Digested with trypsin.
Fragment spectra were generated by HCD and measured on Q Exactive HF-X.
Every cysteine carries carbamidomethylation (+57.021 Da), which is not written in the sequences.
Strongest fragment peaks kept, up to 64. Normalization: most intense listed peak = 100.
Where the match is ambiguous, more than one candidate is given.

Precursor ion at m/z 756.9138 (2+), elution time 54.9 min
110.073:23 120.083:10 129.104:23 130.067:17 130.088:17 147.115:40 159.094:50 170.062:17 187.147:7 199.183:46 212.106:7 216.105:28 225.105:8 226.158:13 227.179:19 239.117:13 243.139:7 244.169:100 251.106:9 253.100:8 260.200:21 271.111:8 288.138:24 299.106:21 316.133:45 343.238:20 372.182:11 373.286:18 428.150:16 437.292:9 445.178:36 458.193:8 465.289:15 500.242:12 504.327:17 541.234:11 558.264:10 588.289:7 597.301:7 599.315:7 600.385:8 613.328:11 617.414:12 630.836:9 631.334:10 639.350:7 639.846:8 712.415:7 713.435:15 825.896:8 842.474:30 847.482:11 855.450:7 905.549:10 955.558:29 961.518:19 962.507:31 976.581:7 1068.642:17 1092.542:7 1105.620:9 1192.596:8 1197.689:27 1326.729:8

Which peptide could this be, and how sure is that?
WEELLEEQIVPK [0.99]

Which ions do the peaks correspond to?
- 129.104: y1-H2O
- 130.088: y1-NH3
- 147.115: y1
- 159.094: immonium W
- 199.183: internal-LL-CO
- 226.158: y2-H2O
- 227.179: internal-LL
- 243.139: internal-EL
- 244.169: y2
- 288.138: a2
- 316.133: b2
- 343.238: y3
- 372.182: internal-EEL
- 445.178: b3
- 500.242: internal-LEEQ
- 558.264: b4
- 713.435: y6
- 842.474: y7
- 955.558: y8
- 1068.642: y9
- 1197.689: y10
- 1326.729: y11

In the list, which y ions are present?
y1, y2, y3, y6, y7, y8, y9, y10 and y11.

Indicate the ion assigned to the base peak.
m/z 244.169 represents y2, namely the last 2 residues (PK), charge 1+.